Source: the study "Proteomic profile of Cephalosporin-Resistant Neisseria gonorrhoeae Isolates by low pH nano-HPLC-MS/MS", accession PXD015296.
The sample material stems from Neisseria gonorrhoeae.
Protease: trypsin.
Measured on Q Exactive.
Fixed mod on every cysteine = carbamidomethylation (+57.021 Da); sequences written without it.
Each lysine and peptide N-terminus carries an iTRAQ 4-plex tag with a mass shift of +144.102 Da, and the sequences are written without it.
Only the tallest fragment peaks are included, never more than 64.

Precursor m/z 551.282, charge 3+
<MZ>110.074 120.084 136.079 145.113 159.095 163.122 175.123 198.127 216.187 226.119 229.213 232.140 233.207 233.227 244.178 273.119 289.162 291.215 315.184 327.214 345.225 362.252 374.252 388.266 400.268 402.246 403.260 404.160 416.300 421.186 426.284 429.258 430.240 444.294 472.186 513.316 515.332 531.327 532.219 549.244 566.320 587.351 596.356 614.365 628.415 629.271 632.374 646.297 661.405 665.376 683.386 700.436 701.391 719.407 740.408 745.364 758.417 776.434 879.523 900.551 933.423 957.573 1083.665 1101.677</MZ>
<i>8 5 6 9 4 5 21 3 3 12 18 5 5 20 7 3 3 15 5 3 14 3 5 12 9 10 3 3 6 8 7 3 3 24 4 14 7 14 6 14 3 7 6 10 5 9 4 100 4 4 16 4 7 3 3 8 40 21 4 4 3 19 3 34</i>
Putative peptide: VTVSTSGMVPQMDR
Assignment confidence: 0.99
Runners-up: none close
PTMs: only the fixed ones; Molecular formula: C65[13C]3H118N19[15N]O23S2; Calculated mass: 1650.8191 Da; Matched intensity: 53%; Bond coverage: 11 of 13; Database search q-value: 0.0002; Protein: Dual-specificity RNA methyltransferase RlmN (rlmN, Q5F911); Taxon: Neisseria gonorrhoeae; Residues whose order the peaks leave open: M12-R14
Assigned peaks: internal PQ (226.12), b1 (244.18), y2-NH3 (273.12), b2-H2O (327.21), b2 (345.23), y3-NH3 (404.16), a3 (416.30), y3 (421.19), b3-H2O (426.28), b3 (444.29), internal PQMD (472.19), b4-H2O (513.32), b4 (531.33), y4-NH3 (532.22), y4 (549.24), b5-H2O (614.37), y5-NH3 (629.27), b5 (632.37), y5 (646.30), b6-H2O (701.39), b6 (719.41), y6 (745.36), b7-H2O (758.42), b7 (776.43), y8 (933.42)